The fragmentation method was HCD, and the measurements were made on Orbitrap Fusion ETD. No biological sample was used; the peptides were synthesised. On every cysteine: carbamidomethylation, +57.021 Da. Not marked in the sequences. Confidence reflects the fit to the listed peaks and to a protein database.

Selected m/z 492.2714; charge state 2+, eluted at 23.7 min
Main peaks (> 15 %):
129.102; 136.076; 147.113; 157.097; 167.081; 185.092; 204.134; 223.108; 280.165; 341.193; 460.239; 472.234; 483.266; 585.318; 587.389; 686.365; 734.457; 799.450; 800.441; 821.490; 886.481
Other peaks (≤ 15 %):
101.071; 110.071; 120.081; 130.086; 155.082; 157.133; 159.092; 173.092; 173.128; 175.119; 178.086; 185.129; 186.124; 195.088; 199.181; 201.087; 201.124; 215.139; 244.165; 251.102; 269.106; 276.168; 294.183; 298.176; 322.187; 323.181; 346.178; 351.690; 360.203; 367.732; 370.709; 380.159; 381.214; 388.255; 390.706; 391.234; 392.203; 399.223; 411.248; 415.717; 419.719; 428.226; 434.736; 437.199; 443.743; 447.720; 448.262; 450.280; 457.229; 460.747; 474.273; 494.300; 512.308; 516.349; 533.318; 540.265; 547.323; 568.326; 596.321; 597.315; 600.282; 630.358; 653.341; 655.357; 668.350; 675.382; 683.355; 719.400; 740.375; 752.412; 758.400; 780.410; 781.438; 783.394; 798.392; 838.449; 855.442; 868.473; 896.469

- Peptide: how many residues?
  9 residues in total.

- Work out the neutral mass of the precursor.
  M = (m/z − 1.00728) × 2 = 982.528 Da.

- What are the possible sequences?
  PSLTIMHGK, probability 0.99

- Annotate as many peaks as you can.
  147.113 = y1 | 204.134 = y2 | 341.193 = y3 | 472.234 = y4 | 585.318 = y5 | 686.365 = y6 | 799.450 = y7 | 886.481 = y8 | 443.743 = y8 2+ | 185.092 = b2 | 298.176 = b3 | 399.223 = b4 | 512.308 = b5 | 780.410 = b7 | 390.706 = b7 2+ | 129.102 = y1-H2O | 130.086 = y1-NH3 | 186.124 = y2-H2O | 323.181 = y3-H2O | 668.350 = y6-H2O | 781.438 = y7-H2O | 868.473 = y8-H2O | 434.736 = y8-H2O 2+ | 167.081 = b2-H2O | 280.165 = b3-H2O | 381.214 = b4-H2O | 494.300 = b5-H2O | 157.097 = a2 | 752.412 = a7 | 483.266 = parent-H2O 2+ | 173.128 = internal SL-CO | 195.088 = internal HG | 201.124 = internal SL | 215.139 = internal LT | 269.106 = internal MH | 346.178 = internal TIM | 110.071 = imm(H) | 800.441 = y7 M+1

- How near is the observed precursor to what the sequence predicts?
  The calculated value is m/z 492.2708, and the resulting error is +1.3 ppm.